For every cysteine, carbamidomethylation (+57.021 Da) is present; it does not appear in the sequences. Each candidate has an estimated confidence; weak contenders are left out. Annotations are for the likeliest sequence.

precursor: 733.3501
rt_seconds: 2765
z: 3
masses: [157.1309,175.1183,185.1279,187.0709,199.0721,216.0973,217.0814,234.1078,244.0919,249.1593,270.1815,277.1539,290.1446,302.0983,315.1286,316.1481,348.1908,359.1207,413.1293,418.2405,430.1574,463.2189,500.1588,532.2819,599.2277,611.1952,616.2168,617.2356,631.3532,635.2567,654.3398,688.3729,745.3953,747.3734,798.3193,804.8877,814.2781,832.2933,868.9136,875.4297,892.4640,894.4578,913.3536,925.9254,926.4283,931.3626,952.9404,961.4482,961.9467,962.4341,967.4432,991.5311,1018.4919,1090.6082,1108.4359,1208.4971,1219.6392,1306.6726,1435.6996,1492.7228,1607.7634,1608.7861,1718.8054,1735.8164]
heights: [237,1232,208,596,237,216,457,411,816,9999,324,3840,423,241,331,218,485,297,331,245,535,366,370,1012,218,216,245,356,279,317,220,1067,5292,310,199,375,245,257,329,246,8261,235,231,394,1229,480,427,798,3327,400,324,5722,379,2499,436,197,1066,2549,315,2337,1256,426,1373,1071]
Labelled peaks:
175.12	y1
290.14	y2
418.24	y3
532.28	y4
631.35	y5
688.37	y6
745.40	y7
892.46	y8
991.53	y9
1090.61	y10
1219.64	y11
1306.67	y12
1435.70	y13
1492.72	y14
1607.76	y15
1735.82	y16
925.93	y17²⁺
961.45	y18²⁺
277.15	b2
348.19	b3
463.22	b4
1108.44	b10
875.43	y8-NH3
1718.81	y16-NH3
952.94	y18-NH3²⁺
249.16	a2
185.13	int. LA
187.07	int. AD
199.07	int. ES-H2O
216.10	int. DQ-CO
217.08	int. ES
244.09	int. DQ
302.10	int. DGE
315.13	int. ADQ
316.15	int. SEV
359.12	int. DQD
430.16	int. ADQD
Possible peptides:
1. YLADQDGESEVVFGGVNKDR (confident, 99%)
Mods: none
Chemical formula: C94H144N26O35
Monoisotopic mass: 2197.0287 Da
Intensity explained: 82%
Backbone bonds with an ion: 18 of 19
Source protein: Peptidase A1 domain-containing protein (SMACR_03712, A0A8S8ZYK3)
Peptide ends: one end was not made by the enzyme
Residues the ladder does not order: Y1-L2

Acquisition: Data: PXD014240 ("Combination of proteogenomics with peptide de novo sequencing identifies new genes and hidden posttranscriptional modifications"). The sample originates from Sordaria macrospora. The sample: strain: R19027 (wild type); genotype: wild type; genome: PRJNA391581; material: mycelium; time: 7 days; medium: BMM liquid medium; method: trypsin digestion, pH 8. Digest: trypsin.